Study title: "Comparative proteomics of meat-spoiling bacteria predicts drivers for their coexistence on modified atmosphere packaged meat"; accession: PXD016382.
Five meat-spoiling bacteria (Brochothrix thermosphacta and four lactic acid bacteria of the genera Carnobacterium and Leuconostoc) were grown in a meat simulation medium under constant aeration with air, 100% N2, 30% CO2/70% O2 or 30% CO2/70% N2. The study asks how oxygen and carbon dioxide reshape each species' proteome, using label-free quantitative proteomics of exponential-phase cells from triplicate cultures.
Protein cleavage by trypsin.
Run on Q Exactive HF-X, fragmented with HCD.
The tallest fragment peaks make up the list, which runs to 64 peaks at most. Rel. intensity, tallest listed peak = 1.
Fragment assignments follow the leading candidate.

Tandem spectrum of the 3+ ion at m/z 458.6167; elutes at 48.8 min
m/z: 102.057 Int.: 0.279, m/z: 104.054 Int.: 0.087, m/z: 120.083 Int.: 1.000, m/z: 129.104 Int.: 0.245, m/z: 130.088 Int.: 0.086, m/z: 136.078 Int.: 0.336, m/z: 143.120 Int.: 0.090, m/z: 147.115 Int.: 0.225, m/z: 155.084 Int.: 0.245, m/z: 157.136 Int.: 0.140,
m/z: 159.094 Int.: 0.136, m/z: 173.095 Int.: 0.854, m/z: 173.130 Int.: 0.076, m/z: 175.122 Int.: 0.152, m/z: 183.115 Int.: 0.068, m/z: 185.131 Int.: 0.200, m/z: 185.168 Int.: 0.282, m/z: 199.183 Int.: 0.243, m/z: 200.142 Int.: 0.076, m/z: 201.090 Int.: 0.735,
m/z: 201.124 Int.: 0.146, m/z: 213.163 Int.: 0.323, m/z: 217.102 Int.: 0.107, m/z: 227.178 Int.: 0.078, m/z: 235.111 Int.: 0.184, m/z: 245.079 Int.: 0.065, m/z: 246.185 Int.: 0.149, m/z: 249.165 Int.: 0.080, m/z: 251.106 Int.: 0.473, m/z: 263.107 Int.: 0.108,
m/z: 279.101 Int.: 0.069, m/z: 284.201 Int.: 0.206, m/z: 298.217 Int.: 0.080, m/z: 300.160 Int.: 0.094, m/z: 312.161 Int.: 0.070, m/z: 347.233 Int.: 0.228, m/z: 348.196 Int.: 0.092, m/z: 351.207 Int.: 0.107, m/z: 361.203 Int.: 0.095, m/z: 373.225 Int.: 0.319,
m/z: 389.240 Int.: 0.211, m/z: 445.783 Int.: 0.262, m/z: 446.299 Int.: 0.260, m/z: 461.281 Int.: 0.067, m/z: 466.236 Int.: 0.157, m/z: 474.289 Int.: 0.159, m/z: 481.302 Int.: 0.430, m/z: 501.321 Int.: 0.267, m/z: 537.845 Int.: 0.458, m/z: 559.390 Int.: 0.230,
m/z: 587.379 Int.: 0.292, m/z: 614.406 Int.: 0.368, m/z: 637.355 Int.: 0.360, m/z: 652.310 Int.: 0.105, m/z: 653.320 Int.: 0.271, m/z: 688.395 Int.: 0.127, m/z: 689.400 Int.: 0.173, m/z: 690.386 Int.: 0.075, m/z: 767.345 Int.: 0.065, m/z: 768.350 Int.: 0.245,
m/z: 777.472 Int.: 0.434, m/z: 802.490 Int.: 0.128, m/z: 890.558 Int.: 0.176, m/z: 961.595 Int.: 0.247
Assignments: 175.122 (y(1) +R), 373.225 (y(3) +PT), 501.321 (y(4) +K), 614.406 (y(5) +L), 777.472 (y(6) +Y), 389.240 (y(6) 2+), 890.558 (y(7) +L), 445.783 (y(7) 2+), 961.595 (y(8) +A), 481.302 (y(8) 2+), 537.845 (y(9) 2+ +L), 587.379 (y(10) 2+ +V), 201.090 (b(2) +AE), 300.160 (b(3) +V), 173.095 (a(2)), 284.201 (internal VLA), 298.217 (internal LAL), 348.196 (internal ALY), 461.281 (internal LALY), 102.057 (immonium E), 136.078 (immonium Y)
Likeliest peptide: AEVLALYLKPTR - 0.99
Molecular formula: C64H108N16O17; Calculated mass: 1372.8078 Da; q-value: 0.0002; Taxon: Carnobacterium divergens; Precursor neutral mass: 1372.828 Da; Stretches of unproven order: A1-E2, P10-T11